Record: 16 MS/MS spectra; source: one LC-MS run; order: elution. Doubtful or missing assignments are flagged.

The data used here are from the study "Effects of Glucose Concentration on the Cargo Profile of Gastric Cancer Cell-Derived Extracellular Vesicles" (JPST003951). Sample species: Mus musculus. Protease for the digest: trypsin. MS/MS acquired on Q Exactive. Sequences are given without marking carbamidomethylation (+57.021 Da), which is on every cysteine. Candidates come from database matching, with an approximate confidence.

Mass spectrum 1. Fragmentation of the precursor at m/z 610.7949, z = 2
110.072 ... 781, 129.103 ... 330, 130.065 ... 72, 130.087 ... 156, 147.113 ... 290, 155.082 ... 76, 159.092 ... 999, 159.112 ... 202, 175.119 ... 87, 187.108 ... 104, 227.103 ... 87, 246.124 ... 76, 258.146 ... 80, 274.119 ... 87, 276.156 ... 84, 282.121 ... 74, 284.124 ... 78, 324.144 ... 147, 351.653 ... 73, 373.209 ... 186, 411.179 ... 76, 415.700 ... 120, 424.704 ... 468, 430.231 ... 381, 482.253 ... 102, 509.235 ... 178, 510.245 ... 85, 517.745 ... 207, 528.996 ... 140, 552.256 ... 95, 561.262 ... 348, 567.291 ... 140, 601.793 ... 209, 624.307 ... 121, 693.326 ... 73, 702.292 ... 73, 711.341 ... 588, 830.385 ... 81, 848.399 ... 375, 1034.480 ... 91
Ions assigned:
* 147.113 = y1 +K
* 276.156 = y2 +E
* 373.209 = y3 +P
* 430.231 = y4 +G
* 567.291 = y5 +H
* 624.307 = y6 +G
* 711.341 = y7 +S
* 848.399 = y8 +H
* 424.704 = y8 2+
* 1034.480 = y9 +W
* 517.745 = y9 2+
* 561.262 = y10 2+ +S
* 187.108 = b2 +VS
* 510.245 = b4 +WH
* 129.103 = y1-H2O
* 130.087 = y1-NH3
* 258.146 = y2-H2O
* 693.326 = y7-H2O
* 415.700 = y8-H2O 2+
* 509.235 = y9-NH3 2+
* 552.256 = y10-H2O 2+
* 159.112 = a2
* 482.253 = a4
* 601.793 = precursor-H2O 2+
* 155.082 = int(GP)
* 227.103 = int(PE)
* 246.124 = int(SW-CO)
* 274.119 = int(SW)
* 282.121 = int(HSG)
* 284.124 = int(GPE)
* 324.144 = int(WH)
* 411.179 = int(SWH)
* 110.072 = imm. H
* 159.092 = imm. W
Plausible peptides:
1. VSWHSGHGPEK, confident
Mods: none | Molecular formula: C54H77N17O16 | Precursor mass error: +1.5 ppm | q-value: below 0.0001 | Measured neutral mass: 1219.575 Da | Stretches of unproven order: none

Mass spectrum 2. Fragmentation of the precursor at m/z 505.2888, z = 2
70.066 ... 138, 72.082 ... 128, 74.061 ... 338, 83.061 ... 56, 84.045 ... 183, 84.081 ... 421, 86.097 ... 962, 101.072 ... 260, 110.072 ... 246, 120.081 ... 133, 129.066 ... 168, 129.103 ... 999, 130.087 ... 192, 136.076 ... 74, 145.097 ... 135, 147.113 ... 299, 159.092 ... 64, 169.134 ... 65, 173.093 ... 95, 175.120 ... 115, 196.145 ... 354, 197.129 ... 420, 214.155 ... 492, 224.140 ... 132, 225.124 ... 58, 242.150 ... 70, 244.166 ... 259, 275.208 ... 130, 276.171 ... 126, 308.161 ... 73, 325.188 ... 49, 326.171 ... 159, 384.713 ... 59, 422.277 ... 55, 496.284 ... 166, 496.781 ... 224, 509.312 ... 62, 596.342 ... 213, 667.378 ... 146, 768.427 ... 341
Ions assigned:
* 147.113 = y1 +K
* 275.208 = y2 +K
* 422.277 = y3 +F
* 509.312 = y4 +S
* 596.342 = y5 +S
* 667.378 = y6 +A
* 768.427 = y7 +T
* 384.713 = y7 2+
* 242.150 = b2 +QI
* 129.103 = y1-H2O
* 130.087 = y1-NH3
* 224.140 = b2-H2O
* 225.124 = b2-NH3
* 325.188 = b3-H2O
* 326.171 = b3-NH3
* 101.072 = a1
* 214.155 = a2
* 496.284 = precursor-H2O 2+
* 496.781 = precursor-NH3 2+
* 145.097 = int(TA-CO)
* 173.093 = int(TA)
* 276.171 = int(FK)
* 74.061 = imm. T
* 84.045 = imm. Q-NH3
* 84.081 = imm. K-NH3
* 86.097 = imm. L/I
* 120.081 = imm. F
Plausible peptides:
1. QITASSFKK, confident
Mods: none | Molecular formula: C45H76N12O14 | Precursor mass error: +2.6 ppm | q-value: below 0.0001 | Measured neutral mass: 1008.563 Da | Stretches of unproven order: Q1-I2

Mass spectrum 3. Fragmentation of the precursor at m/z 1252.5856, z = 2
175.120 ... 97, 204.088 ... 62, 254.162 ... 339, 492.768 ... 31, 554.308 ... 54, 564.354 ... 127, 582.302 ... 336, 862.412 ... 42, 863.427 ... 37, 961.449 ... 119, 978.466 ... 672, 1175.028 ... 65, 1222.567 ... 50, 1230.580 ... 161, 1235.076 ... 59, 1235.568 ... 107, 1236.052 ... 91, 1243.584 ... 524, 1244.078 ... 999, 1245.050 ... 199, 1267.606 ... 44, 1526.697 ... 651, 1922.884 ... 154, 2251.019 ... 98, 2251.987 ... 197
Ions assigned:
* 175.120 = y1 +R
* 1267.606 = y10
* 1526.697 = y13 +GTT
* 1922.884 = y17
* 2251.019 = y21
* 254.162 = b2 +RP
* 582.302 = b6
* 863.427 = b9 +PSP
* 978.466 = b10 +D
* 961.449 = b10-NH3
* 554.308 = a6
* 1243.584 = precursor-H2O 2+
* 1244.078 = precursor-NH3 2+
Plausible peptides:
1. RPGAAEPSPDGTTGHTYNQYTQR, probable
Mods: none | Molecular formula: C105H158N34O38 | Precursor mass error: +3.6 ppm | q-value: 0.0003 | Measured neutral mass: 2503.157 Da | Stretches of unproven order: R1-P2, G3-E6, P7-P9, G11-T13, G14-Q22

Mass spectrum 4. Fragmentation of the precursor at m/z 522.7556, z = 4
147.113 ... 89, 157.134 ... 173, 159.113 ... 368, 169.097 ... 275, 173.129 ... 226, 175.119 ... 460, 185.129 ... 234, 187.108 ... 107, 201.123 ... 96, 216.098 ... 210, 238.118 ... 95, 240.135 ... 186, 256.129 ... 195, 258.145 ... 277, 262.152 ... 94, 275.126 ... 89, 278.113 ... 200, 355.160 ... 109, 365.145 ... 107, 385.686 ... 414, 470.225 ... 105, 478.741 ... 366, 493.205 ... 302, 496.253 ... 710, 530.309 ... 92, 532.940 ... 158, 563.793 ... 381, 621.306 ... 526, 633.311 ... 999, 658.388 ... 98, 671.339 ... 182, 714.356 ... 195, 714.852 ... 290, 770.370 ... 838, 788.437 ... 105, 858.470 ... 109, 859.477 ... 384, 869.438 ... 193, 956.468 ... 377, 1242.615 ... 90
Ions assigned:
* 175.119 = y1 +R
* 262.152 = y2 +S
* 496.253 = y4 +SF
* 633.311 = y5 +H
* 770.370 = y6 +H
* 385.686 = y6 2+
* 869.438 = y7 +V
* 956.468 = y8 +S
* 478.741 = y8 2+
* 563.793 = y10 2+ +GL
* 621.306 = y11 2+ +D
* 714.356 = y13 2+ +SV
* 278.113 = b3 +GGY
* 365.145 = b4 +S
* 493.205 = b5 +Q
* 470.225 = y8-NH3 2+
* 159.113 = int(SV-CO)
* 169.097 = int(PA)
* 173.129 = int(LS-CO)
* 187.108 = int(SV)
* 201.123 = int(LS)
* 216.098 = int(SQ)
* 238.118 = int(PAS-H2O)
* 240.135 = int(ASV-H2O)
* 256.129 = int(PAS)
* 258.145 = int(ASV)
* 275.126 = int(HH)
* 714.852 = y13 2+ isotope
Plausible peptides:
1. GGYSQPASVDGLSVHHSFSR, confident
Mods: none | Molecular formula: C90H134N28O30 | Precursor mass error: +5.4 ppm | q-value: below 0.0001 | Measured neutral mass: 2086.993 Da | Stretches of unproven order: G1-Y3, P6-A7, S8-V9, G11-L12, S17-F18

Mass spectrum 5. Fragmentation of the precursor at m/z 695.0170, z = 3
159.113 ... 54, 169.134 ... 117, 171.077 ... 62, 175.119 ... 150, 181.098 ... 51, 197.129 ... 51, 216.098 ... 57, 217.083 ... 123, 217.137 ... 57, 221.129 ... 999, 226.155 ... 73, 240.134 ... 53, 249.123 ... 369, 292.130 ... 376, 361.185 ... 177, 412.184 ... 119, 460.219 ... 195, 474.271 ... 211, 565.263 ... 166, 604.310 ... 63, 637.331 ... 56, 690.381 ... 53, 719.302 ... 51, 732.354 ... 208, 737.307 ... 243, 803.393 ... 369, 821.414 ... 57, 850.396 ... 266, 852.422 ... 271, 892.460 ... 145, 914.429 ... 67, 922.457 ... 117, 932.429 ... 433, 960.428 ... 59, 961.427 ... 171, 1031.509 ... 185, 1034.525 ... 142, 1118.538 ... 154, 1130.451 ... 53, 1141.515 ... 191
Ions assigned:
* 175.119 = y1 +R
* 361.185 = y3 +GE
* 181.098 = y3 2+
* 474.271 = y4 +I
* 732.354 = y6 +EE
* 803.393 = y7 +A
* 932.429 = y8 +E
* 1031.509 = y9 +V
* 1118.538 = y10 +S
* 216.098 = b3 +AGS
* 221.129 = b5 2+ +PK
* 852.422 = b9
* 914.429 = y8-H2O
* 1034.525 = b11-H2O
* 226.155 = int(PK)
* 412.184 = int(PEAN)
* 637.331 = int(PKPEAN)
Plausible peptides:
1. AGSPKPEANLSVEAEEIGER, confident
Mods: none | Molecular formula: C87H143N25O34 | Precursor mass error: +3.0 ppm | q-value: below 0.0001 | Measured neutral mass: 2082.029 Da | Stretches of unproven order: A1-S3, P4-K5, P6-N9, G18-E19

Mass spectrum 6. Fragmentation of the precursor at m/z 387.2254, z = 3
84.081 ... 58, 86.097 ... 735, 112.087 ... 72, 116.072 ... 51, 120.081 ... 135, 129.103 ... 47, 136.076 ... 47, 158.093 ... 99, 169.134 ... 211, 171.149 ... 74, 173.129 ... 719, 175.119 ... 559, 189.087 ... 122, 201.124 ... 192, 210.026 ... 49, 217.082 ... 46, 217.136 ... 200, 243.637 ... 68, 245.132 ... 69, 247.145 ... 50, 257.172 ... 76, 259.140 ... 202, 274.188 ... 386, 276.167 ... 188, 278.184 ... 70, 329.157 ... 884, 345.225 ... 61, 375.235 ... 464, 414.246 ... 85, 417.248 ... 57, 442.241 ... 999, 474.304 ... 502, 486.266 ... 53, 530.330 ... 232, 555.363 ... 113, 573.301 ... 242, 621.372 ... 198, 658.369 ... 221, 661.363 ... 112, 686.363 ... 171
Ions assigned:
* 175.119 = y1 +R
* 276.167 = y2 +T
* 375.235 = y3 +V
* 474.304 = y4 +V
* 621.372 = y5 +F
* 329.157 = b3 +RGD
* 442.241 = b4 +L
* 686.363 = b6 +PF
* 158.093 = y1-NH3
* 259.140 = y2-NH3
* 414.246 = a4
* 658.369 = a6
* 173.129 = int(VT-CO)
* 201.124 = int(VT)
* 247.145 = int(FV)
* 86.097 = imm. L/I
* 112.087 = imm. R-NH3
* 120.081 = imm. F
Plausible peptides:
1. RGDLPFVVTR, confident
Mods: none | Molecular formula: C52H86N16O14 | Precursor mass error: +3.0 ppm | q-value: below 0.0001 | Measured neutral mass: 1158.654 Da | Stretches of unproven order: R1-D3

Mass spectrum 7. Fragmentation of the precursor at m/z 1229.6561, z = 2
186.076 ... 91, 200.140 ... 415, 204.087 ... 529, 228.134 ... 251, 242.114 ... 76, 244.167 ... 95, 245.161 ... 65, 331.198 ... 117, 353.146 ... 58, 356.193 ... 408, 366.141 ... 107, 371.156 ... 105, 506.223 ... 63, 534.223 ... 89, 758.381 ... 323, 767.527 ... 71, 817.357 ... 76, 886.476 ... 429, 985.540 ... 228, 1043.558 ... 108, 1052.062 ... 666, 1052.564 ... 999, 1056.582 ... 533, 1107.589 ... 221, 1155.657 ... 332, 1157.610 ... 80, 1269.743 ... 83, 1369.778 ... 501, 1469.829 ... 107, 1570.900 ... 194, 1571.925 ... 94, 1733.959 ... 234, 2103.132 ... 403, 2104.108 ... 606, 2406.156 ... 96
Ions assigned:
* 244.167 = y2 +PK
* 331.198 = y3 +S
* 758.381 = y7
* 886.476 = y8 +K
* 985.540 = y9 +V
* 1056.582 = y10 +A
* 1155.657 = y11 +V
* 1369.778 = y13 +TL
* 2103.132 = y20
* 1052.062 = y20 2+
* 228.134 = b2 +NL
* 356.193 = b3 +Q
* 1043.558 = y20-NH3 2+
* 1107.589 = y21-NH3 2+
* 200.140 = a2
* 242.114 = int(PGS)
* 371.156 = int(PGSE)
* 534.223 = int(PGSEY)
* 1052.564 = y20 2+ isotope
Plausible peptides:
1. NLQPGSEYTVTLVAVKGNQQSPK, probable
Mods: none | Molecular formula: C107H176N30O36 | Precursor mass error: +4.6 ppm | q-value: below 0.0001 | Measured neutral mass: 2457.298 Da | Stretches of unproven order: N1-L2, P4-V10, T11-L12, G17-Q20, P22-K23

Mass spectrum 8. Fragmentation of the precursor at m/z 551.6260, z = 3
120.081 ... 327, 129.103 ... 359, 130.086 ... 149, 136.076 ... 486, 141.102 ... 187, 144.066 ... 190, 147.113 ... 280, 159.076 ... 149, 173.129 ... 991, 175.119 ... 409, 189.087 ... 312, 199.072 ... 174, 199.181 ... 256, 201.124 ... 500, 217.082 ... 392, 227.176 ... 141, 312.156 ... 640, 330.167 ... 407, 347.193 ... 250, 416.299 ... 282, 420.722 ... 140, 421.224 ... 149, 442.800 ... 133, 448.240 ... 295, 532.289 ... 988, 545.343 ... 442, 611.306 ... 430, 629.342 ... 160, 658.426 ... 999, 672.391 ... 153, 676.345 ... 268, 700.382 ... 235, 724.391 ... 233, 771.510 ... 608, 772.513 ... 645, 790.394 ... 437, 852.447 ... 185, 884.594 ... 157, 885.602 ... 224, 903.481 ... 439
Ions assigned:
* 147.113 = y1 +K
* 347.193 = y3 +AE
* 448.240 = y4 +T
* 611.306 = y5 +Y
* 724.391 = y6 +L
* 852.447 = y8 +GA
* 532.289 = b4
* 629.342 = b5 +P
* 700.382 = b6 +A
* 129.103 = y1-H2O
* 130.086 = y1-NH3
* 330.167 = y3-NH3
* 420.722 = b8-H2O 2+
* 120.081 = imm. F
* 136.076 = imm. Y
* 421.224 = b8-H2O 2+ isotope
Plausible peptides:
1. FRLDPATGALYTAEK, confident
Mods: none | Molecular formula: C75H117N19O23 | Precursor mass error: -0.5 ppm | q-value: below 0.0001 | Measured neutral mass: 1651.856 Da | Stretches of unproven order: F1-D4, G8-A9, A13-E14

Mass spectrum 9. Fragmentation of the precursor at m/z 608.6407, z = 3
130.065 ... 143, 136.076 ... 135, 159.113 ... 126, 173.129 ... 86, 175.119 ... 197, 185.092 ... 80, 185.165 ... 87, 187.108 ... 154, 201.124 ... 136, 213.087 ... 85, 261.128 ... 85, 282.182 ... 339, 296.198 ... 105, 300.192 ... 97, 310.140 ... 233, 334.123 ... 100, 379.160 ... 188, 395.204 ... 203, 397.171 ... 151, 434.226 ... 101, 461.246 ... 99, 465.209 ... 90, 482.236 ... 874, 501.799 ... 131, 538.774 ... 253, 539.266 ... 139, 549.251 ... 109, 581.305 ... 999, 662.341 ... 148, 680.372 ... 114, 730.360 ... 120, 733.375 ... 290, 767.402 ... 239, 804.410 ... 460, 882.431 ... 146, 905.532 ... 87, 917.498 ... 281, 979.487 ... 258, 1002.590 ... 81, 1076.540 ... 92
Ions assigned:
* 175.119 = y1 +R
* 395.204 = y3 +GY
* 482.236 = y4 +S
* 581.305 = y5 +V
* 680.372 = y6 +V
* 767.402 = y7 +S
* 882.431 = y8 +D
* 979.487 = y9 +P
* 1076.540 = y10 +P
* 538.774 = y10 2+
* 201.124 = b2 +VT
* 461.246 = b4 +IM[+15.9949]
* 465.209 = y4-NH3
* 296.198 = b3-H2O
* 730.360 = b6-H2O
* 173.129 = a2
* 159.113 = int(SV-CO)
* 185.092 = int(PD-CO)
* 187.108 = int(SV)
* 213.087 = int(PD)
* 261.128 = int(IM[+15.9949])
* 310.140 = int(PPD)
* 334.123 = int(M[+15.9949]W)
* 397.171 = int(PPDS)
* 136.076 = imm. Y
Plausible peptides:
1. VTIM[+15.9949]WTPPDSVVSGYR, confident
Mods: oxidation on M4 | Molecular formula: C82H126N20O25S | Precursor mass error: +4.3 ppm | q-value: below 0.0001 | Measured neutral mass: 1822.900 Da | Stretches of unproven order: V1-T2, I3-M4, W5-T6, G14-Y15

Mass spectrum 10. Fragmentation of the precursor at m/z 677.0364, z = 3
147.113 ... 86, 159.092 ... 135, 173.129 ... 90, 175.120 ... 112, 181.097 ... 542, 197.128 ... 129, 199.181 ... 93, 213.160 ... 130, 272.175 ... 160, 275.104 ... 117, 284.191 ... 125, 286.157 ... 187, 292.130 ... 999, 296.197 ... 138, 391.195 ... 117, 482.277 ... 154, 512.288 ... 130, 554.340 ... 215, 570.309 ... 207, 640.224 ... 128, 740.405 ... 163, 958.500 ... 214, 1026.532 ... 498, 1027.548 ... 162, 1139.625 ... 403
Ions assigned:
* 147.113 = y1 +K
* 554.340 = y5
* 740.405 = y7 +GE
* 1026.532 = y10 +GQT
* 1139.625 = y11 +L
* 570.309 = y11 2+
* 292.130 = b2 +YQ
* 391.195 = b3 +V
* 275.104 = b2-NH3
* 213.160 = int(VL)
* 286.157 = int(VW)
* 159.092 = imm. W
Plausible peptides:
1. YQVWLTVLGQTGEGPPRK, probable
Mods: none | Molecular formula: C93H145N25O26 | Precursor mass error: +4.0 ppm | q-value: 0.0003 | Measured neutral mass: 2028.087 Da | Stretches of unproven order: Y1-Q2, W4-V7, G9-T11, G12-E13, G14-R17

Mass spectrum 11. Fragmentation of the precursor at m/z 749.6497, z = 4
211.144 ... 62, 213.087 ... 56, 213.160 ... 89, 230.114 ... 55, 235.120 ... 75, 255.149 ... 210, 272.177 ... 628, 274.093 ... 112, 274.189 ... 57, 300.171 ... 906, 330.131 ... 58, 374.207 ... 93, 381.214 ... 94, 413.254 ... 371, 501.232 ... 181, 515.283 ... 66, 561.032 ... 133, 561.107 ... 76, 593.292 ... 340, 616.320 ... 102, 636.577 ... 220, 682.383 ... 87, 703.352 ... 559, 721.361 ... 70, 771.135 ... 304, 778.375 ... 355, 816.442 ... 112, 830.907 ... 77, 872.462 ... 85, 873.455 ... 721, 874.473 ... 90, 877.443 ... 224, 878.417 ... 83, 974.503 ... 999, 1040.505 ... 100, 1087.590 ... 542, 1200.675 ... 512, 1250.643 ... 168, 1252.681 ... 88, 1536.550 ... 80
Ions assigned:
* 381.214 = y3 +FSK
* 593.292 = y5 +PD
* 721.361 = y7 +GA
* 778.375 = y8 +G
* 877.443 = y9 +V
* 1040.505 = y10 +Y
* 1250.643 = y12 +PL
* 213.160 = b2 +VL
* 682.383 = b7
* 872.462 = b25 3+
* 374.207 = int(PLY)
Plausible peptides:
1. VLGESPVPHTMLNLKEPLYVGGAPDFSK, probable
Mods: none | Molecular formula: C137H215N33O40S | Precursor mass error: +5.7 ppm | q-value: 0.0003 | Measured neutral mass: 2994.570 Da | Stretches of unproven order: V1-L2, G3-V7, P8-E16, P17-L18, G22-A23, P24-D25, F26-K28

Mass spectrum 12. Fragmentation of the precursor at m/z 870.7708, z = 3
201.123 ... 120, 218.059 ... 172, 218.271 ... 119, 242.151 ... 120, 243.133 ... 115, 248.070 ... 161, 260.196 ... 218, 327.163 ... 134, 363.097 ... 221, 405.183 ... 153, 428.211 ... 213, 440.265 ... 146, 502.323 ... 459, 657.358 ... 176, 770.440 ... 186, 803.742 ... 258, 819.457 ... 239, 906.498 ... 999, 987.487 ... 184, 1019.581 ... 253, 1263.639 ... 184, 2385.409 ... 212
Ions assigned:
* 260.196 = y2 +LK
* 502.323 = y4 +LE
* 819.457 = y7 +SMV
* 906.498 = y8 +S
* 1019.581 = y9 +L
* 1263.639 = y11 +DE
* 657.358 = b6
* 770.440 = b7 +I
* 987.487 = b9 +CG
* 327.163 = b3-H2O
* 201.123 = int(LS)
* 218.059 = int(CG)
* 242.151 = int(LQ)
* 243.133 = int(EL)
* 248.070 = int(SC)
* 363.097 = int(SCD)
* 428.211 = int(DLQA)
Plausible peptides:
1. TKDLQAICGLSCDELSSMVLELK, probable
Mods: only the fixed ones | Molecular formula: C109H188N28O39S3 | Precursor mass error: +5.9 ppm | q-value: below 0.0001 | Measured neutral mass: 2609.291 Da | Stretches of unproven order: T1-A6, C8-G9, L10-C12, D13-E14, S17-V19, L20-E21, L22-K23

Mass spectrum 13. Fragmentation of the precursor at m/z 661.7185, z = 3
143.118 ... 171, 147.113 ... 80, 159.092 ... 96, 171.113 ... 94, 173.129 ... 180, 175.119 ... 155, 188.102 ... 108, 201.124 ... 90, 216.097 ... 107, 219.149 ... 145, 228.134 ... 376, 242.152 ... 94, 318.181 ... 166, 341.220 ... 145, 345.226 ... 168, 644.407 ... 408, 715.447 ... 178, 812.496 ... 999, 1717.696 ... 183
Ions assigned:
* 175.119 = y1 +R
* 345.226 = y3 +GL
* 644.407 = y6 +SLV
* 715.447 = y7 +A
* 812.496 = y8 +P
* 171.113 = b2 +GL
* 318.181 = b3 +F
* 143.118 = a2
* 173.129 = int(SL-CO)
* 188.102 = int(NT-CO)
* 201.124 = int(SL)
* 216.097 = int(NT)
* 228.134 = int(VQ)
* 242.152 = int(QL)
* 341.220 = int(VQL)
Plausible peptides:
1. GLFVQLVQANTPASLVGLR, probable
Mods: none | Molecular formula: C90H151N25O25 | Precursor mass error: +1.2 ppm | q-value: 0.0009 | Measured neutral mass: 1982.134 Da | Stretches of unproven order: G1-L2, V4-T11, S14-V16, G17-L18

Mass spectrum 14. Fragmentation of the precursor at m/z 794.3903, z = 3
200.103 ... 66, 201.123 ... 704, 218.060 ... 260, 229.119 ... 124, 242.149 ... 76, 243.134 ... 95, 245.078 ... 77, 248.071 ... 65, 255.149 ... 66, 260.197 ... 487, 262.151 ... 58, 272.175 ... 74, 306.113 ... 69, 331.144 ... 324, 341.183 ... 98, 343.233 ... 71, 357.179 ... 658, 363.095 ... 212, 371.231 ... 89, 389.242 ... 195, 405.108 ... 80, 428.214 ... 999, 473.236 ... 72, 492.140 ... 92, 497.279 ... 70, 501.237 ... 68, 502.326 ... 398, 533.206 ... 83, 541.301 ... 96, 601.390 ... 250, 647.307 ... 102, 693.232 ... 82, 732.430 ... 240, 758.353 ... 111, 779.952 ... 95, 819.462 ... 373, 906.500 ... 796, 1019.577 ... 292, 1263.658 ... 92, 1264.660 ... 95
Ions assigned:
* 260.197 = y2 +LK
* 389.242 = y3 +E
* 502.326 = y4 +L
* 601.390 = y5 +V
* 732.430 = y6 +M
* 819.462 = y7 +S
* 906.500 = y8 +S
* 1019.577 = y9 +L
* 1263.658 = y11 +DE
* 229.119 = b2 +DL
* 357.179 = b3 +Q
* 428.214 = b4 +A
* 541.301 = b5 +I
* 758.353 = b7 +CG
* 371.231 = y3-H2O
* 201.123 = a2
* 200.103 = int(QA)
* 218.060 = int(CG)
* 242.149 = int(LQ)
* 243.134 = int(EL)
* 245.078 = int(DE)
* 248.071 = int(SC)
* 306.113 = int(SSM)
* 331.144 = int(ICG)
* 405.108 = int(CDE)
* 492.140 = int(SCDE)
* 1264.660 = y11 isotope
Plausible peptides:
1. DLQAICGLSCDELSSMVLELK, confident
Mods: only the fixed ones | Molecular formula: C99H169N25O36S3 | Precursor mass error: +7.0 ppm | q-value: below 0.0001 | Measured neutral mass: 2380.149 Da | Stretches of unproven order: D1-L2, C6-G7, L8-C10, D11-E12, L20-K21

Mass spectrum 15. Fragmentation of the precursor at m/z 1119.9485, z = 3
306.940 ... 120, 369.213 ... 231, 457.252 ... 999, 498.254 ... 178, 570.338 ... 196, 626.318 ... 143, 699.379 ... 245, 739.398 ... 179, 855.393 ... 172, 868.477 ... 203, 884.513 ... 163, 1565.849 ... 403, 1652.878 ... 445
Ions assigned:
* 457.252 = y4
* 570.338 = y5 +L
* 699.379 = y6 +E
* 1565.849 = y14
* 1652.878 = y15 +S
* 498.254 = b5
* 868.477 = b9
* 369.213 = int(VATP)
* 626.318 = int(PTGLEQ)
Plausible peptides:
1. EVATPATVVPTGLEQLVSPVMNLQAIELPGQR, possible
Measured neutral mass: 3356.824 Da

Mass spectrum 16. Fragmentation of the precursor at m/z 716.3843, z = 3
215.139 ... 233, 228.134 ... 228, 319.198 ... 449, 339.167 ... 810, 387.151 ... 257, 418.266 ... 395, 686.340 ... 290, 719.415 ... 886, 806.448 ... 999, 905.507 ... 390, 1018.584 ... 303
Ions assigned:
* 319.198 = y3 +ATK
* 418.266 = y4 +V
* 719.415 = y7 +GLM
* 806.448 = y8 +S
* 905.507 = y9 +V
* 1018.584 = y10 +I
* 339.167 = b3-H2O
* 215.139 = a2
* 228.134 = int(IN)
* 387.151 = int(SPDS)
Plausible peptides:
1. EINLSPDSSSVIVSGLMVATK, probable
Mods: none | Molecular formula: C92H159N23O33S | Precursor mass error: +5.6 ppm | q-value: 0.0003 | Measured neutral mass: 2146.131 Da | Stretches of unproven order: E1-V11, G15-M17, A19-K21